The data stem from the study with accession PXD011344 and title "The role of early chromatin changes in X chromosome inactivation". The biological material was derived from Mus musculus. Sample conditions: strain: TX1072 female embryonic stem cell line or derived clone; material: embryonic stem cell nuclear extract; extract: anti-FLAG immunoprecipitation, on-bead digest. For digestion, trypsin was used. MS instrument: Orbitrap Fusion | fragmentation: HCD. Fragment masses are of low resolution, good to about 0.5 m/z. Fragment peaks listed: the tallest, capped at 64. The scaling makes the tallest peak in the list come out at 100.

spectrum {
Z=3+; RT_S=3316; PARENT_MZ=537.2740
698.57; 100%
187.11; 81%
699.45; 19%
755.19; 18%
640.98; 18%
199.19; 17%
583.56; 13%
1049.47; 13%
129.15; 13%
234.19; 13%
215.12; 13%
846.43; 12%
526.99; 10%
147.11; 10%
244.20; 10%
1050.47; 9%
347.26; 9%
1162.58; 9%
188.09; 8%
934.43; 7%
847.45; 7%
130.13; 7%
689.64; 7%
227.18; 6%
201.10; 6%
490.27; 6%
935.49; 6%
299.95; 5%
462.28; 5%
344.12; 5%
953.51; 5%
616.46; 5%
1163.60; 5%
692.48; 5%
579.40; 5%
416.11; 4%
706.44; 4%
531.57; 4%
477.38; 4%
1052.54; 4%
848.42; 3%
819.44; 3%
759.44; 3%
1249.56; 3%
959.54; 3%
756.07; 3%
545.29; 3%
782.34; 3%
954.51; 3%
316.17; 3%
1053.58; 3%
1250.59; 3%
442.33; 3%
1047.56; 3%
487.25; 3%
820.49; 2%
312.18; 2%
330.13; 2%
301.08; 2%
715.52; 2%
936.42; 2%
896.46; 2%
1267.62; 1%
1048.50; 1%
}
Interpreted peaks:
y1 +K	147.11
y2 +S	234.19
y3 +L	347.26
y4 +D	462.28
y7 +RYD	896.46
y8 +G	953.51
y8^2	477.38
y9 +V	1052.54
y9^2	526.99
y10^2 +I	583.56
y11^2 +D	640.98
y12^2 +D	698.57
y13^2 +L	755.19
b2 +TL	215.12
b3 +D	330.13
y1-H2O	129.15
b3-H2O	312.18
a2	187.11
y8+i	954.51
y9+i	1053.58
Peptide candidates:
1. TLDDIVGRYDDLSK (0.99)
Chemical formula: C69H112N18O26 | Calculated mass: 1608.7995 Da | Matched intensity: 58% | Bonds covered: 11 of 13 | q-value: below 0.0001 | Organism: Mus musculus | Residues whose order the peaks leave open: R8-D10